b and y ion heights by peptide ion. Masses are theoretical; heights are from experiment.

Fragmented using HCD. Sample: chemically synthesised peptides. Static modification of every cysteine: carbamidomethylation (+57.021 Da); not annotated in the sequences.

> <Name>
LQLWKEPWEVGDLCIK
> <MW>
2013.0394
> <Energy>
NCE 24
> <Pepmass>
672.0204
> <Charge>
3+
147.113	40 [y1];
242.150	700 [b2];
260.197	20 [y2];
355.234	140 [b3];
402.718	90 [y7++];
420.228	40 [y3];
448.255	20 [b7++];
467.239	20 [y8++];
533.312	60 [y4];
541.313	70 [b4];
605.816	160 [b9++];
608.805	60 [y10++];
648.339	70 [y5];
655.351	70 [b10++];
705.360	410 [y6];
737.374	140 [y12++];
798.451	50 [b6];
804.428	270 [y7];
830.414	360 [y13++];
886.956	1000 [y14++];
895.504	20 [b7];
933.471	130 [y8];
934.474	60 [b15++];
950.985	40 [y15++];
1081.583	40 [b8];
1119.550	10 [y9];
1210.625	60 [b9];
1216.603	110 [y10];
1345.646	40 [y11]
//

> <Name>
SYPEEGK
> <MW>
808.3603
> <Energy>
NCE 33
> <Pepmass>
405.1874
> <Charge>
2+
147.113	70 [y1];
204.134	170 [y2];
251.103	80 [b2];
280.140	380 [y5++];
333.177	320 [y3];
462.219	170 [y4];
559.272	1000 [y5]
//

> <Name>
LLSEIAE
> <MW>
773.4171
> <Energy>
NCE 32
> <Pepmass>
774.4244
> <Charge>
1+
148.060	110 [y1];
219.098	250 [y2];
227.175	730 [b2];
314.207	300 [b3];
332.182	130 [y3];
443.250	1000 [b4];
556.334	130 [b5];
627.371	70 [b6]
//

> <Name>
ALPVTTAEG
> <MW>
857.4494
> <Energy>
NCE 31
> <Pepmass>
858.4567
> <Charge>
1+
185.128	110 [b2];
205.082	100 [y2];
276.119	200 [y3];
282.181	630 [b3];
377.167	70 [y4];
381.250	110 [b4];
478.214	280 [y5];
482.297	140 [b5];
583.345	80 [b6];
654.382	100 [b7];
674.336	1000 [y7]
//

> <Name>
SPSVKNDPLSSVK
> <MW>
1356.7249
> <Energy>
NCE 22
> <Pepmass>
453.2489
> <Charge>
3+
147.113	40 [y1];
185.092	230 [b2];
272.124	20 [b3];
315.695	260 [y6++];
333.213	30 [y3];
364.682	440 [b7++];
373.208	20 [y7++];
413.209	130 [b8++];
420.245	350 [y4];
469.751	90 [b9++];
494.277	100 [y9++];
499.287	20 [b5];
513.267	10 [b10++];
533.329	110 [y5];
543.811	90 [y10++];
587.327	1000 [y11++];
613.330	10 [b6];
630.382	490 [y6];
635.854	150 [y12++];
728.357	130 [b7];
745.409	20 [y7];
825.410	30 [b8];
859.452	40 [y8]
//

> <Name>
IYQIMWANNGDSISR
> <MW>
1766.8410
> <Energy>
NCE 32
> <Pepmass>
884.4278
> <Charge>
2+
175.119	160 [y1];
262.151	120 [y2];
277.155	360 [b2];
375.235	30 [y3];
405.213	1000 [b3];
462.267	470 [y4];
518.297	150 [b4];
560.263	40 [y10++];
577.294	50 [y5];
634.315	140 [y6];
649.338	30 [b5];
748.358	140 [y7];
835.417	30 [b6];
862.401	410 [y8];
933.438	730 [y9];
1119.518	910 [y10];
1250.558	860 [y11];
1363.642	310 [y12];
1491.701	70 [y13]
//

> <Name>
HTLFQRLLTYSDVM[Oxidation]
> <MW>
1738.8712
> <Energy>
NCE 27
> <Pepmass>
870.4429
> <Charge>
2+
166.053	300 [y1];
239.114	337 [b2];
265.122	225 [y2];
380.149	50 [y3];
467.181	275 [y4];
555.825	38 [b9++];
630.244	112 [y5];
637.356	112 [b10++];
680.872	75 [b11++];
731.292	75 [y6];
738.386	1000 [b12++];
787.920	700 [b13++];
896.510	38 [b7];
1009.594	337 [b8];
1110.642	137 [b9];
1241.620	38 [y10];
1273.705	188 [b10];
1360.737	62 [b11];
1388.688	62 [y11];
1475.764	175 [b12];
1501.772	125 [y12];
1574.833	75 [b13];
1602.820	50 [y13]
//

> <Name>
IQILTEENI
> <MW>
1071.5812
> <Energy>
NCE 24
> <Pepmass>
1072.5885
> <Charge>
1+
242.150	310 [b2];
355.234	550 [b3];
375.187	80 [y3];
468.318	490 [b4];
504.230	70 [y4];
569.366	410 [b5];
605.278	600 [y5];
698.408	800 [b6];
718.362	530 [y6];
827.451	1000 [b7];
831.446	470 [y7];
941.494	800 [b8];
959.504	90 [y8]
//

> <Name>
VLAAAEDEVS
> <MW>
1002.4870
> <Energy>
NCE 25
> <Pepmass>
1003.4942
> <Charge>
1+
205.118	20 [y2];
213.160	80 [b2];
284.197	220 [b3];
334.161	10 [y3];
355.234	310 [b4];
426.271	350 [b5];
449.188	20 [y4];
555.314	360 [b6];
578.230	60 [y5];
649.268	90 [y6];
670.341	500 [b7];
720.305	70 [y7];
791.342	80 [y8];
799.383	1000 [b8];
898.452	430 [b9]
//

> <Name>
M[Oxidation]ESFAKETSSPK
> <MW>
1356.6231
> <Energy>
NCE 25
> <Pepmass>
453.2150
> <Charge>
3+
147.113	61 [y1];
244.166	212 [y2];
260.142	30 [y5++];
277.085	151 [b2];
331.198	121 [y3];
364.117	30 [b3];
388.711	182 [y7++];
418.230	242 [y4];
424.230	303 [y8++];
497.764	273 [y9++];
519.277	303 [y5];
541.280	1000 [y10++];
582.223	61 [b5];
605.801	364 [y11++];
648.320	303 [y6];
776.415	30 [y7];
847.452	30 [y8]
//

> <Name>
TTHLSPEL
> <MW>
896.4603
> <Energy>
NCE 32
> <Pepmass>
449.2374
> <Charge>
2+
132.102	880 [y1];
203.103	30 [b2];
261.145	30 [y2];
270.642	50 [b5++];
319.169	240 [b6++];
340.162	690 [b3];
358.197	90 [y3];
383.690	10 [b7++];
453.246	440 [b4];
540.278	1000 [b5];
637.330	80 [b6];
766.373	260 [b7]
//